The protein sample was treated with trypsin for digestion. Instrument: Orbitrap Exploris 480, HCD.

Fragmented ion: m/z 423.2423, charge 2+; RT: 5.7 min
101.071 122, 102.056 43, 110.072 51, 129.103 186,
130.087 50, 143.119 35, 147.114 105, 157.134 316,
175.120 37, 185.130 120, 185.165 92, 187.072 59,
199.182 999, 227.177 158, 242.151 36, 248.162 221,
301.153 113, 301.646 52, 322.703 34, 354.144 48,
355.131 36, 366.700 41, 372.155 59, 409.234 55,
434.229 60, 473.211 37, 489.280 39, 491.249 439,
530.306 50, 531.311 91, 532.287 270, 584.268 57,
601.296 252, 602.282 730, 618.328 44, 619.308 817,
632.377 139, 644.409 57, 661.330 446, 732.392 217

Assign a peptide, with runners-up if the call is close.
LIQGGETK
Probability correct: 99%

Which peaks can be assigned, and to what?
a2+ = 199.182, y6+ = 619.308, y6-NH3+ = 602.282, y5+ = 491.249, y6-H2O+ = 601.296, y2+ = 248.162, y7+ = 732.392, y1-H2O+ = 129.103, b2+ = 227.177, immonium Q = 101.071, y6-H2O++ = 301.153, y1+ = 147.114, y4+ = 434.229, internal QGGE = 372.155, internal GE = 187.072, y6-NH3++ = 301.646, y1-NH3+ = 130.087, immonium E = 102.056, y7++ = 366.700, internal IQ = 242.151

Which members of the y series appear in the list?
y1, y2, y4, y5, y6 and y7.